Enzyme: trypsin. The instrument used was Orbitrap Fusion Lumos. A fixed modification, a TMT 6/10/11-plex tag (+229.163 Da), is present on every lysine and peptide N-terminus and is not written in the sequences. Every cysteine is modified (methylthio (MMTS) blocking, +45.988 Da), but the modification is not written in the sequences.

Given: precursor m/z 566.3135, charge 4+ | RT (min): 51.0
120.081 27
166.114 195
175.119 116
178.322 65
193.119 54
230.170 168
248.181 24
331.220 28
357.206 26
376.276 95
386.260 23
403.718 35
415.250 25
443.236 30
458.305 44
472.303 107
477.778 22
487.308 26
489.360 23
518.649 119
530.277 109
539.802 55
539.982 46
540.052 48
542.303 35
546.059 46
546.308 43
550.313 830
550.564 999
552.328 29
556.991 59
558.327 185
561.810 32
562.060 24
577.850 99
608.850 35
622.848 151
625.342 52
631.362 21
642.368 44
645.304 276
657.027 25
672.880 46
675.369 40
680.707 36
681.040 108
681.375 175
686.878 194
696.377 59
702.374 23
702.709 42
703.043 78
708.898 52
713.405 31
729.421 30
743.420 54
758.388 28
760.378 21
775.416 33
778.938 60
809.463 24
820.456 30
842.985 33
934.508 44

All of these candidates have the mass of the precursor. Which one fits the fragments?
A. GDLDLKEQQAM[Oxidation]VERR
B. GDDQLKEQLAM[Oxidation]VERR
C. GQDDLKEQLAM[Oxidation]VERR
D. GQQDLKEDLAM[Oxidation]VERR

(C)

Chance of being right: 0.99
Peak assignments:
- 166.11: y(2)++
- 175.12: y(1)+
- 230.17: intact tag
- 331.22: y(2)+
- 415.25: b(2)+
- 443.24: y(3)-NH3+
- 530.28: b(3)+
- 539.98: y(11)+++
- 542.30: y(4)-NH3+
- 550.31: precursor-CH4SO++++
- 550.56: precursor-CH4SO++++ iso1
- 558.33: b(6)++
- 561.81: precursor-H2O++++
- 562.06: precursor-NH3++++
- 622.85: b(7)++
- 642.37: y(5)-CH4SO+
- 645.30: b(4)+
- 686.88: b(8)++
- 713.41: y(6)-CH4SO+
- 743.42: b(9)++
- 758.39: b(5)+
- 760.38: y(6)-NH3+
- 778.94: b(10)++
- 809.46: y(11)++